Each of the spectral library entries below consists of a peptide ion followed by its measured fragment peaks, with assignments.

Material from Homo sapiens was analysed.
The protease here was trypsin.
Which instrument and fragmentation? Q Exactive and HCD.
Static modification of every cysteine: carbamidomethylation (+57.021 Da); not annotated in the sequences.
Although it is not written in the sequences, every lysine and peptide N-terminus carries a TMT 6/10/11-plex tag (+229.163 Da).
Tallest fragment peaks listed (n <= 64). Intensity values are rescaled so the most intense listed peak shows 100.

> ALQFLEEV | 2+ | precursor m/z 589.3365
1. peak 120.077 1
2. peak 120.081 27 <immonium F>
3. peak 175.119 1
4. peak 183.113 19
5. peak 195.077 2
6. peak 213.087 2
7. peak 215.465 1
8. peak 224.134 1
9. peak 229.118 26 <y2-H2O+>
10. peak 230.170 14 <whole tag>
11. peak 231.098 2 <int EE-CO>
12. peak 233.165 2
13. peak 241.082 8 <int EE-H2O>
14. peak 243.134 6 <int LE>
15. peak 247.130 1 <y2+>
16. peak 248.181 2
17. peak 257.682 1
18. peak 259.092 4 <int EE>
19. peak 271.679 6
20. peak 273.212 3 <a1+>
21. peak 301.208 17 <b1+>
22. peak 343.254 2
23. peak 368.873 1
24. peak 370.816 1
25. peak 375.934 1
26. peak 380.644 1
27. peak 382.260 1
28. peak 383.922 1
29. peak 386.296 2 <a2+>
30. peak 414.292 26 <b2+>
31. peak 431.318 7
32. peak 514.354 11 <a3+>
33. peak 541.348 6
34. peak 542.350 100 <b3+>
35. peak 545.160 1
36. peak 624.220 2
37. peak 644.400 2
38. peak 645.429 1
39. peak 661.424 27 <a4+>
40. peak 688.415 2
41. peak 689.419 75 <b4+>
42. peak 772.587 1
43. peak 774.510 4 <a5+>
44. peak 802.501 16 <b5+>
45. peak 903.549 2 <a6+>
46. peak 931.545 9 <b6+>
Reliability: 0.98